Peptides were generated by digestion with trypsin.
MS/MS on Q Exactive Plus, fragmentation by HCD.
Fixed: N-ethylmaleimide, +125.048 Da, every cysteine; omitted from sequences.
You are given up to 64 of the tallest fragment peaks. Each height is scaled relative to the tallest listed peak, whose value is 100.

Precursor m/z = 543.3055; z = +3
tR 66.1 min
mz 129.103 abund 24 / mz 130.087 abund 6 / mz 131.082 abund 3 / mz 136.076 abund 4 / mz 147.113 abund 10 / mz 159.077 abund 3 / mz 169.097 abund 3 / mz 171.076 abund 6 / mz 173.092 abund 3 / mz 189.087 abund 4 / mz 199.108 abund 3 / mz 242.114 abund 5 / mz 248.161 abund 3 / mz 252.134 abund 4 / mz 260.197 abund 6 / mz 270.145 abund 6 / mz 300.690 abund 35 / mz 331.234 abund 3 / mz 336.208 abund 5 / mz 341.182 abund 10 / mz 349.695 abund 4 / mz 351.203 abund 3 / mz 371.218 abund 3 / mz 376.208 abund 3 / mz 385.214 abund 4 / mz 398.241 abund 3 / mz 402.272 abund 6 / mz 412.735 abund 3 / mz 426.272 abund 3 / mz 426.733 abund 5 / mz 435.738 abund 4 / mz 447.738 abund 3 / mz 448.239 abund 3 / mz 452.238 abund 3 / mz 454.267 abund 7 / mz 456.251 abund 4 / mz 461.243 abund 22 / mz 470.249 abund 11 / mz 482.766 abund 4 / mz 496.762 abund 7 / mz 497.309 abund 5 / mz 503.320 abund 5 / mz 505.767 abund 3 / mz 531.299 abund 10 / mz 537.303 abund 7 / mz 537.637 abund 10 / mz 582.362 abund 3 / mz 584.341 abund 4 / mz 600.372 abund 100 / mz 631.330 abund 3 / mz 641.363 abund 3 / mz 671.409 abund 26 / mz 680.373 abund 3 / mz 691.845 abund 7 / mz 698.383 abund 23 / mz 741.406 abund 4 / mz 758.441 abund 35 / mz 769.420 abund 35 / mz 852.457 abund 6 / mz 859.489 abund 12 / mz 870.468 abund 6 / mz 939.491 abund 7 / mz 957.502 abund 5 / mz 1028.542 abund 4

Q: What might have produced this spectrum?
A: {"KPATVSGGATSAPTAALK": "secure, 99%"}

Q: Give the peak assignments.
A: 129.103 -> y1-H2O, 130.087 -> y1-NH3, 131.082 -> internal SA-CO, 147.113 -> y1, 159.077 -> internal SA, 169.097 -> internal PA, 171.076 -> internal TS-H2O, 173.092 -> internal AT, 189.087 -> internal TS, 199.108 -> internal PT, 252.134 -> internal PAT-H2O, 260.197 -> y2, 270.145 -> internal PAT, 300.690 -> y6++, 331.234 -> y3, 336.208 -> y7++, 341.182 -> b8-NH3++, 349.695 -> b8++, 376.208 -> b9-H2O++, 385.214 -> b9++, 398.241 -> b4, 402.272 -> y4, 426.733 -> b10-H2O++, 435.738 -> b10++, 454.267 -> internal PTAAL, 470.249 -> b11-H2O++, 497.309 -> b5, 503.320 -> y5, 505.767 -> b12-H2O++, 537.303 -> p-H2O+++, 537.637 -> p-H2O+++ 13C, 582.362 -> y6-H2O, 584.341 -> b6, 600.372 -> y6, 641.363 -> b7, 671.409 -> y7, 680.373 -> b8-H2O, 698.383 -> b8, 741.406 -> b17++, 758.441 -> y8, 769.420 -> b9, 852.457 -> b10-H2O, 859.489 -> y9, 870.468 -> b10, 939.491 -> b11-H2O, 957.502 -> b11, 1028.542 -> b12

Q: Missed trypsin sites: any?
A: None.

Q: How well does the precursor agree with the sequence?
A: The error is +0.4 ppm relative to the theoretical m/z of 543.3053.